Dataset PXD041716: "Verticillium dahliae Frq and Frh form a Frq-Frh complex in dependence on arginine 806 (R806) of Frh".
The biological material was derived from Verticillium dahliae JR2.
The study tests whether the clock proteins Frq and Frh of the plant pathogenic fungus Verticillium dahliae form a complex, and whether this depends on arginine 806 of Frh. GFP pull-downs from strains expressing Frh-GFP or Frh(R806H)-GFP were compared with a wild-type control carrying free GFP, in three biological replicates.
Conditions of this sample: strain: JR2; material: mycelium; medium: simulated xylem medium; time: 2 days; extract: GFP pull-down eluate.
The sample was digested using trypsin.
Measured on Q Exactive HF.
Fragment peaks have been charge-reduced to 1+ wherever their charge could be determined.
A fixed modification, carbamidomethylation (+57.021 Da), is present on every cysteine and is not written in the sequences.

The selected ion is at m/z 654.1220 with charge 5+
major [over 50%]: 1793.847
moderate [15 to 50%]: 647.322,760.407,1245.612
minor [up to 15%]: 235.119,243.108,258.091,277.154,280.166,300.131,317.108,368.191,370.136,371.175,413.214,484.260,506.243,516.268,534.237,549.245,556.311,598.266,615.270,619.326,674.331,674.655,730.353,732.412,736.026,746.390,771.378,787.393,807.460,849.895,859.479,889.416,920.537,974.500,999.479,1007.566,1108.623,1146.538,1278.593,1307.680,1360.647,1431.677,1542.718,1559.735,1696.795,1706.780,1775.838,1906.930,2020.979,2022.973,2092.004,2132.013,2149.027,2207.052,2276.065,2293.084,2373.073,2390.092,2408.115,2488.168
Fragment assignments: 516.27 -> y4 | 787.39 -> y6 +RD | 999.48 -> y8 +PD | 1146.54 -> y9 +F | 1245.61 -> y10 +V | 1431.68 -> y12 +AD | 1559.74 -> y13 +Q | 1696.80 -> y14 +H | 1793.85 -> y15 +P | 2020.98 -> y17 +NL | 674.33 -> y17 3+ | 2092.00 -> y18 +A | 2149.03 -> y19 +G | 736.03 -> y20 3+ +G | 2293.08 -> y21 +S | 2408.12 -> y22 +D | 371.18 -> b3 +LPC | 484.26 -> b4 +I | 647.32 -> b5 +Y | 760.41 -> b6 +L | 859.48 -> b7 +V | 974.50 -> b8 +D | 1360.65 -> b13 | 1906.93 -> b18 | 1542.72 -> y13-NH3 | 1775.84 -> y15-H2O | 2132.01 -> y19-NH3 | 2276.07 -> y21-NH3 | 2390.09 -> y22-H2O | 619.33 -> a5 | 732.41 -> a6 | 235.12 -> PH internal | 243.11 -> GAN internal | 258.09 -> PC internal | 277.15 -> IY internal | 300.13 -> GGAN internal | 317.11 -> DSGG internal | 534.24 -> PCIY internal | 549.25 -> PHQAD internal | 746.39 -> PCIYLV internal
Suggested sequence: LPCIYLVDSGGANLPHQADVFPDRDHFGR
Confidence in the match: 0.99
Alternatives: -
Modified residues: only the fixed ones; Formula: C145H216N42O43S; Observed mass: 3265.574 Da; Order not fixed by the main ion series: L1-C3, P22-D23, R24-D25, H26-R29